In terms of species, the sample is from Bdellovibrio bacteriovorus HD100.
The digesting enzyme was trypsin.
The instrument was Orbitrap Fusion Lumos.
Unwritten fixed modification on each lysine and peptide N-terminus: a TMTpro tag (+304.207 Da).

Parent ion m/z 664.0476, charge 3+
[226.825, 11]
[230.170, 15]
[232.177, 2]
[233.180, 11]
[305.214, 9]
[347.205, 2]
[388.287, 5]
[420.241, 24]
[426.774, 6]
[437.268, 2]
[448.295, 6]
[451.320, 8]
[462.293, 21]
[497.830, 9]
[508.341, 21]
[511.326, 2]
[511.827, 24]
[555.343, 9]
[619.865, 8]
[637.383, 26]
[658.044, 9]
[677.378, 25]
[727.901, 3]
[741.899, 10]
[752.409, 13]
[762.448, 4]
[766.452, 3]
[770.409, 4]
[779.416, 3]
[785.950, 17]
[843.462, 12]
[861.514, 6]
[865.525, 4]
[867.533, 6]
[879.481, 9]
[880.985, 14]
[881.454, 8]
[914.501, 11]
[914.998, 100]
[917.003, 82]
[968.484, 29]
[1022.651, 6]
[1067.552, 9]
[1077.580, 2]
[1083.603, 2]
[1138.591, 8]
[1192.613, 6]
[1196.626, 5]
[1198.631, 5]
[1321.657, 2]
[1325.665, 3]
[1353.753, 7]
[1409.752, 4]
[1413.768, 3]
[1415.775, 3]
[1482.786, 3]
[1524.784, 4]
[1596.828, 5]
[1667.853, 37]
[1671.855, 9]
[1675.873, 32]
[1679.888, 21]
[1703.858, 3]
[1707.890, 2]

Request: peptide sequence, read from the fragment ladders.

The precursor sits at m/z 664.0476 with charge 3+, so the neutral mass is 1989.121 Da.

y ladder (C-terminus first), start = water + proton (19.018):
y1 451.320: +432.302 = K(+304.21)
y2 508.341: +57.021 = G
y3 637.383: +129.042 = E
y4 752.409: +115.026 = D
y5 881.454: +129.045 = E
y6 968.484: +87.030 = S
y7 1067.552: +99.068 = V
y8 1138.591: +71.039 = A
Last y ion to MH+: 851.54 = a gap that could be D + K(+304.21), after taking off the terminal +304.21

The b series goes from the N-terminus, and its starting value is a proton (1.007):
b1 420.241: +419.234 = D with the terminal +304.21
b? 1022.651: +602.410 = residues not identified by this step
b? 1353.753: +331.102 = residues not identified by this step
b? 1482.786: +129.033 = E
MH+ - H2O - last b ion: 489.33 = a gap that could be G + K(+304.21)

Given the precursor mass, the b ion at 420.241 and the y ion at 1138.591 break bonds that are 432.30 apart: K(+304.21)

DKAVSEDEGK is the matched peptide, and its calculated mass is 1989.120 Da.

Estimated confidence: 99%
Peaks accounted for: 305.21 -> intact tag; 420.24 -> b1; 426.77 -> b2(2+); 451.32 -> y1; 462.29 -> b3(2+); 508.34 -> y2; 511.83 -> b4(2+); 555.34 -> b5(2+); 619.87 -> b6(2+); 637.38 -> y3; 658.04 -> precursor-18(3+); 677.38 -> b7(2+); 741.90 -> b8(2+); 752.41 -> y4; 770.41 -> b9(2+); 785.95 -> y9(2+); 881.45 -> y5; 968.48 -> y6; 1022.65 -> b4; 1067.55 -> y7; 1138.59 -> y8; 1353.75 -> b7; 1482.79 -> b8